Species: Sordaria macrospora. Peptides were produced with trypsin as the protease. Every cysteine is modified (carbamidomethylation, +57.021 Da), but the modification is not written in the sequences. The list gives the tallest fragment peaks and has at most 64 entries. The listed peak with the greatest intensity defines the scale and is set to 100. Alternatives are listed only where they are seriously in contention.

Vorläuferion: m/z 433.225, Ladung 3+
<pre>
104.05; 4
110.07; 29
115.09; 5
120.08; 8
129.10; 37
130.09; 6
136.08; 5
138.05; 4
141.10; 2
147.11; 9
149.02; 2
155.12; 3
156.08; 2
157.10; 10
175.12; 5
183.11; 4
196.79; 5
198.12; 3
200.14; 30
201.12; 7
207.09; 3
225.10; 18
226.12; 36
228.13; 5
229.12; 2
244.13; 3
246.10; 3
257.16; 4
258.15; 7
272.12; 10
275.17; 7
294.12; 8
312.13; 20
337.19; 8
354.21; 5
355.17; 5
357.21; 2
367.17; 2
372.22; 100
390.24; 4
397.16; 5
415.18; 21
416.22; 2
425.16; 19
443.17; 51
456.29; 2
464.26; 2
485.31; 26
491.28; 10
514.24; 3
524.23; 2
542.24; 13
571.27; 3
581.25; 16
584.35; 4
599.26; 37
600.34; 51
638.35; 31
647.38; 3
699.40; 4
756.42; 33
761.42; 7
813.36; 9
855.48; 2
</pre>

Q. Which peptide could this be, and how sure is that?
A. HSSMVGVDLPQK
Probability: 0.99

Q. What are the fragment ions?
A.
147.11  y1
275.17  y2
372.22  y3
485.31  y4
600.34  y5
699.40  y6
756.42  y7
855.48  y8
225.10  b2
312.13  b3
443.17  b4
542.24  b5
599.26  b6
813.36  b8
129.10  y1-H2O
130.09  y1-NH3
257.16  y2-H2O
258.15  y2-NH3
354.21  y3-H2O
207.09  b2-H2O
294.12  b3-H2O
425.16  b4-H2O
524.23  b5-H2O
581.25  b6-H2O
415.18  a4
514.24  a5
571.27  a6
157.10  VG internal
198.12  PQ-CO internal
201.12  DL-CO internal
226.12  PQ internal
229.12  DL internal
272.12  GVD internal
104.05  immonium M
110.07  immonium H